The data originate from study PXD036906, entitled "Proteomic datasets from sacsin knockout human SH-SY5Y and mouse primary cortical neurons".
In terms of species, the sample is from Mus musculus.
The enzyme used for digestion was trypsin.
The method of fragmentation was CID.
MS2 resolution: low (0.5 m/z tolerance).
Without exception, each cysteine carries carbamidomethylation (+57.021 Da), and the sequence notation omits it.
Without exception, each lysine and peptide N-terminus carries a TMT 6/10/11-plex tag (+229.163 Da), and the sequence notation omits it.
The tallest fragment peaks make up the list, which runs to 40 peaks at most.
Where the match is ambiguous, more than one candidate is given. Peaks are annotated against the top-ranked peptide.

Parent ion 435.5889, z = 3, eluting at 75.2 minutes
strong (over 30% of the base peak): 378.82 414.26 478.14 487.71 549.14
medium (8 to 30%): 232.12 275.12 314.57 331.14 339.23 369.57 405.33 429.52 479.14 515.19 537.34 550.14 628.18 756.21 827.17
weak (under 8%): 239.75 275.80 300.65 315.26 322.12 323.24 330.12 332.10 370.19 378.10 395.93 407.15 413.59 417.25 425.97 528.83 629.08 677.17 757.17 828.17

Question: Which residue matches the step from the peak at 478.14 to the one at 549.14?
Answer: The two peaks differ by 71.00; this matches alanine (A), residue mass 71.04.

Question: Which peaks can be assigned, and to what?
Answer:
mz,ion
232.12,y2 +GR
331.14,y3 +V
478.14,y4 +F
239.75,y4++
549.14,y5 +A
275.12,y5++
677.17,y6 +Q
339.23,y6++
395.93,y7++ +L
515.19,b3 +IGD
628.18,b4 +L
314.57,b4++
756.21,b5 +Q
378.82,b5++
827.17,b6 +A
414.26,b6++
487.71,b7++ +F
537.34,b8++ +V
369.57,b5-H2O++
405.33,b6-H2O++
429.52,precursor-H2O+++
479.14,y4 iso1
550.14,y5 iso1
629.08,b4 iso1
757.17,b5 iso1
828.17,b6 iso1

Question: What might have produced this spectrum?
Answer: IGDLQAFVGR (99%)

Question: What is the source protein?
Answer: Amino acid transporter heavy chain SLC3A2 (Slc3a2, P10852), residues 120 to 129.